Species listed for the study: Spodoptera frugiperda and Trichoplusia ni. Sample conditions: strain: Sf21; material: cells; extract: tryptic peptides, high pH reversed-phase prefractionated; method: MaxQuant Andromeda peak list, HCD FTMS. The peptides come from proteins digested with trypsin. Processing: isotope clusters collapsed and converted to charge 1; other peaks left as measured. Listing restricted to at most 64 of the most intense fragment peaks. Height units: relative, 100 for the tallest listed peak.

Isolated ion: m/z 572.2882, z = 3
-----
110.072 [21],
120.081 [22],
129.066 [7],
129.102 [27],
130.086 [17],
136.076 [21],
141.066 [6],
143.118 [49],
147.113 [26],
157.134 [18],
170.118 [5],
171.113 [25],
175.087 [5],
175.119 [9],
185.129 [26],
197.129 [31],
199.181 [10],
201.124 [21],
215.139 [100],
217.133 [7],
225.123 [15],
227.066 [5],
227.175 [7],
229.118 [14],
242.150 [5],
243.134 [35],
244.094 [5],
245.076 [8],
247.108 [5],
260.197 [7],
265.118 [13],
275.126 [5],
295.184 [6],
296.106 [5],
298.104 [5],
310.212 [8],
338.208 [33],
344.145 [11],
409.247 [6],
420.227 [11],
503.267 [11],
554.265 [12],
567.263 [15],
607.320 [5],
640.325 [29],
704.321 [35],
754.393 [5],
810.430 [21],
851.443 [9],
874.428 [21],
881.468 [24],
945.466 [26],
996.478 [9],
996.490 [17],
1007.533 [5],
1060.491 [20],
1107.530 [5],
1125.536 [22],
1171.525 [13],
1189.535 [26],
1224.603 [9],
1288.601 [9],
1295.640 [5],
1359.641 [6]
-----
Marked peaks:
147.11  y1 +K
260.20  y2 +L
420.23  y3 +C[Carbamidomethyl]
567.26  y4 +M[Oxidation]
704.32  y5 +H
874.43  y7 +GI
945.47  y8 +A
1060.49  y9 +D
1189.54  y10 +E
1288.60  y11 +V
1359.64  y12 +A
243.13  b2 +EL
1295.64  b12
129.10  y1-H2O
130.09  y1-NH3
503.27  y4-CH4SO
640.33  y5-CH4SO
810.43  y7-CH4SO
881.47  y8-CH4SO
996.49  y9-CH4SO
1125.54  y10-CH4SO
1171.53  y10-H2O
1224.60  y11-CH4SO
225.12  b2-H2O
338.21  b3-H2O
409.25  b4-H2O
215.14  a2
129.07  internal-AG
143.12  internal-AV-CO
157.13  internal-LA-CO
171.11  internal-AV
185.13  internal-LA
199.18  internal-LL-CO
201.12  internal-VE-CO
227.07  internal-ED-H2O
227.18  internal-LL
229.12  internal-VE
242.15  internal-AGI
244.09  internal-DAG
245.08  internal-ED
344.15  internal-VED
110.07  immonium H
Peptide call: ELLAVEDAGIHM[Oxidation]C[Carbamidomethyl]LK
Assignment confidence: 99%
Formula: C73H123N19O24S2
Theoretical neutral mass: 1713.8430 Da
Mass error: -0.1 ppm
Share of listed intensity explained: 80%
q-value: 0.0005